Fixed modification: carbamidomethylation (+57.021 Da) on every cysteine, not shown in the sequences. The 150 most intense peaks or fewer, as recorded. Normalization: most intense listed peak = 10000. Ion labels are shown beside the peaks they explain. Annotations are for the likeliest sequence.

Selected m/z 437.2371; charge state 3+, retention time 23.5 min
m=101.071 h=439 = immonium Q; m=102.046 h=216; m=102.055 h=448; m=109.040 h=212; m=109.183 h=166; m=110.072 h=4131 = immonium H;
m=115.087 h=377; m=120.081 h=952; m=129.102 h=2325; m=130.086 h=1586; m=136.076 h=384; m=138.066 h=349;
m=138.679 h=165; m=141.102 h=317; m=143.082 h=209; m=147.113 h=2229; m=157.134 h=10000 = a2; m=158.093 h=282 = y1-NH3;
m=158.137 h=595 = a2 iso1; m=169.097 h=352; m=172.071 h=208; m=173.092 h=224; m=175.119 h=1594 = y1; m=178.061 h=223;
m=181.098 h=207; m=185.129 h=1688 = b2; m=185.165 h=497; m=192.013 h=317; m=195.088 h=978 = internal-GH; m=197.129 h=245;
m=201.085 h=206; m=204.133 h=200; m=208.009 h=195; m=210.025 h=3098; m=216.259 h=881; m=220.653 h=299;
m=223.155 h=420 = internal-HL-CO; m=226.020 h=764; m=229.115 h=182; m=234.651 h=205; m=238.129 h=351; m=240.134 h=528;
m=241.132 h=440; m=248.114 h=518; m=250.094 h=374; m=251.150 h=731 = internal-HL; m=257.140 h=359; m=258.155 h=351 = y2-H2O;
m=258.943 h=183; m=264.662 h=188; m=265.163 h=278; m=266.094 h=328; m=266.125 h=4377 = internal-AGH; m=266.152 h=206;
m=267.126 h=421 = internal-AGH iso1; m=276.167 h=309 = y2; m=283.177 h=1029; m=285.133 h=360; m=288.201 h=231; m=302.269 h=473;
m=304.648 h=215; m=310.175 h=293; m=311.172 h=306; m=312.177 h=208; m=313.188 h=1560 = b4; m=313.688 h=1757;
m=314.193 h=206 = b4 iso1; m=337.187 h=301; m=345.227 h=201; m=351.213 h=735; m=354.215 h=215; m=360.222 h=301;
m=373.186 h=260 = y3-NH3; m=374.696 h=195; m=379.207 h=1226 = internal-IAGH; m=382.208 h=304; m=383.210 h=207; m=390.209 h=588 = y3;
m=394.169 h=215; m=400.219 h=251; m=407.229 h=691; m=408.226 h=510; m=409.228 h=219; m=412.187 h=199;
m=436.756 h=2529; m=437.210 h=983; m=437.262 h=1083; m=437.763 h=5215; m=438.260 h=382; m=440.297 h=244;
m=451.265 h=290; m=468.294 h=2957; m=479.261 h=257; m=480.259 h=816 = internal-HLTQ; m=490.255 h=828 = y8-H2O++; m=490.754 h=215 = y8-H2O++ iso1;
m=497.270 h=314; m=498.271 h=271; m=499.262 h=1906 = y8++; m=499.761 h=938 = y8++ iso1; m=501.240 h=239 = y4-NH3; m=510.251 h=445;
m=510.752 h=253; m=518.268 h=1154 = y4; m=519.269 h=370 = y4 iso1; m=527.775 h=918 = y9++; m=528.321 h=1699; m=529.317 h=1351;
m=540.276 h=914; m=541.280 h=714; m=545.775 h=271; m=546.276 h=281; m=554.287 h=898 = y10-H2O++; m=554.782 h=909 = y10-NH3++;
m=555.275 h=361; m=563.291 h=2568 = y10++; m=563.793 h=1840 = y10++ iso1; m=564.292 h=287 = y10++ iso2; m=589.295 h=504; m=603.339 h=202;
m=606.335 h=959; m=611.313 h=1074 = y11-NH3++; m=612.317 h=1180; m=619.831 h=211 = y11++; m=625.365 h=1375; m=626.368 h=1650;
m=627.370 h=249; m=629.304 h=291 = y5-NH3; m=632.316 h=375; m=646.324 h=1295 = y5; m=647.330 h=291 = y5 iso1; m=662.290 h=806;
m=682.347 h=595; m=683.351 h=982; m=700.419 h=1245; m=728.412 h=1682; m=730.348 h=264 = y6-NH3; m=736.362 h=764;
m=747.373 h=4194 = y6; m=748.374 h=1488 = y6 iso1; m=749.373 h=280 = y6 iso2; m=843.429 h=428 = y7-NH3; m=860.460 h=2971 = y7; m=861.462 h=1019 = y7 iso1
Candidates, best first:
  AIAGHLTQQNTR	high
Calculated mass: 1308.6898 Da
Explained intensity: 47%
Specificity: one end was not made by the enzyme
Residues whose order the peaks leave open: none

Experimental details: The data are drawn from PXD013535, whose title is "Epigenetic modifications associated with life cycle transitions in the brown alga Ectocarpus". This one is from Ectocarpus siliculosus. Sample conditions: strain: Ec32; material: histones from isolated nuclei; extract: acid-extracted histones, SDS-PAGE gel band, protease digest. Digestion of the proteins employed trypsin. The instrument was Q Exactive HF-X, and the fragmentation method was HCD.